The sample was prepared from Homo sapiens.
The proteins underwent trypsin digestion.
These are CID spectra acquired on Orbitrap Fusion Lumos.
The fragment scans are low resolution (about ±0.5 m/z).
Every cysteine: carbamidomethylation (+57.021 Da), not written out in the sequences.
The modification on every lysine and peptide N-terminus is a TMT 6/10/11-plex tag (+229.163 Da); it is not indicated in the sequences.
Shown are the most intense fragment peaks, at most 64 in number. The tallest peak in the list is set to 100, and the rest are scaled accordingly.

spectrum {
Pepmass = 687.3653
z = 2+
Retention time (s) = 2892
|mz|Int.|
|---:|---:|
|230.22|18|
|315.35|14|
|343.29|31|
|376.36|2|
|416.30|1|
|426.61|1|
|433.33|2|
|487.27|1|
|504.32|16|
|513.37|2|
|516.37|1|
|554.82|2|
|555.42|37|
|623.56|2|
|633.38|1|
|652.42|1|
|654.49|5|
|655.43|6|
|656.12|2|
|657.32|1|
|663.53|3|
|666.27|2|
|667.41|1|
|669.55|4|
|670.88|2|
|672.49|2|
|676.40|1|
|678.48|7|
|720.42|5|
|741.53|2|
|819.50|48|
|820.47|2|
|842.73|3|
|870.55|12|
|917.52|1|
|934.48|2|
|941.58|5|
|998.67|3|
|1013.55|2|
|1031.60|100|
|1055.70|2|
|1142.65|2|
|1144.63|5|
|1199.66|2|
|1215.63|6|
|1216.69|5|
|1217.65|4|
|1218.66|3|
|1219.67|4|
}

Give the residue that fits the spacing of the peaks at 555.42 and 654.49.
Delta = 99.07; match: valine (V) (residue mass 99.07).

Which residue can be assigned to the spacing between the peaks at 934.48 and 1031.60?
Here the gap is 97.12, a match for proline (P) with its residue mass of 97.05.

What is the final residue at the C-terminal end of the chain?
Arginine, i.e. R.

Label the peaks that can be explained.
315.35,a1
343.29,b1
376.36,y4
433.33,y5
504.32,y6
555.42,b3
654.49,b4
678.48,parent-H2O²⁺
720.42,y8
741.53,b5
819.50,y9
820.47,y9 M+1
870.55,b6
934.48,y10
941.58,b7
998.67,b8
1013.55,y11-H2O
1031.60,y11
1055.70,b9
1142.65,b10
1199.66,b11

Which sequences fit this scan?
LPDVSEAGGSGR
ID confidence: secure

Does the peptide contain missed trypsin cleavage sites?
None were missed.

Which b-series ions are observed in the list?
b1, b3, b4, b5, b6, b7, b8, b9, b10 and b11.

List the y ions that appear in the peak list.
y4, y5, y6, y8, y9, y10 and y11.